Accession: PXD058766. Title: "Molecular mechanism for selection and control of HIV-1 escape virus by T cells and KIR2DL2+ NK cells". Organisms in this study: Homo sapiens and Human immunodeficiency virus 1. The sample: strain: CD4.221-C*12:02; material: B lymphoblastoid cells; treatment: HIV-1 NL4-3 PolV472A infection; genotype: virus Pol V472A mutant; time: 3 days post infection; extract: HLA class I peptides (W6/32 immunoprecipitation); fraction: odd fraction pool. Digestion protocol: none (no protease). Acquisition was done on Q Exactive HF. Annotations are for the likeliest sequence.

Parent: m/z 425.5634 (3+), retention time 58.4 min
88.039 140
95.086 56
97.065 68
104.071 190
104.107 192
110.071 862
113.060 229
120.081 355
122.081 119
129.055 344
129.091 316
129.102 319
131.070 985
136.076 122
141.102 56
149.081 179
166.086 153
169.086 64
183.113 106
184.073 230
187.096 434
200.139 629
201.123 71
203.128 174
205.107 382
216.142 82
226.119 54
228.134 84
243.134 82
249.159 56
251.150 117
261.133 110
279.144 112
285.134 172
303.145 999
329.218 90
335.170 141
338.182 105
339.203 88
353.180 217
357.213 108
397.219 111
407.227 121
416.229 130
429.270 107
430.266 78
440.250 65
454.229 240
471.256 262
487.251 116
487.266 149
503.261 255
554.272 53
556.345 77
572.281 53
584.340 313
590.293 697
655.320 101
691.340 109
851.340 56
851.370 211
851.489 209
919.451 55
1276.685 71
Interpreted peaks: 88.039: Imm-D, 110.071: Imm-H, 120.081: Imm-F, 166.086: y1, 183.113: int(SI-H2O), 200.139: a2, 201.123: int(SI), 228.134: b2, 251.150: int(IH), 285.134: y2-H2O, 303.145: y2, 338.182: int(SIH), 339.203: b3-NH3, 357.213: int(IKD), 416.229: y3, 454.229: b4-NH3, 471.256: b4, 503.261: y4, 556.345: a5, 572.281: y5-H2O, 584.340: b5, 590.293: y5, 691.340: y6, 919.451: y8
Putative IDs: {"NIKDITSSIHF": "99%"}
Chemical formula: C57H91N15O18
Mass error: +1.3 ppm
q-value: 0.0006
Protein's organism: Homo sapiens